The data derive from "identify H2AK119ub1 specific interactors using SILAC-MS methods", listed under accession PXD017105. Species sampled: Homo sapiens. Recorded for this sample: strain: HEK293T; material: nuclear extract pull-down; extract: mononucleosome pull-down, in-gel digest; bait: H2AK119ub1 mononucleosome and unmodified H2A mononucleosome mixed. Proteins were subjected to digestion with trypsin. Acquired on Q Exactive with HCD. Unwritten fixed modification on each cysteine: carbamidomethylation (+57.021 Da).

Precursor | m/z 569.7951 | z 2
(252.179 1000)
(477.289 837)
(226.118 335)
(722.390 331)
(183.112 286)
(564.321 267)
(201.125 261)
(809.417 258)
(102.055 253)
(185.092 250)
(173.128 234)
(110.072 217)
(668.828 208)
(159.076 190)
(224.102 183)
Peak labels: y2 +PK(+8) at 252.18, y4 +PQ at 477.29, y5 +S at 564.32, y7 +SA at 722.39, y8 +S at 809.42, b2 +LS at 201.13, b2-H2O at 183.11, a2 at 173.13, internal SA at 159.08, internal SP at 185.09, internal PQ at 226.12, immonium E at 102.06
Rank 1: LSESSASPQPK(+8)
Certainty: 0.99
Modifications: a heavy SILAC label on K11
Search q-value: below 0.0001
Precursor neutral mass: 1137.576 Da
Order taken from the database: L1-S2, S5-A6, P8-Q9, P10-K11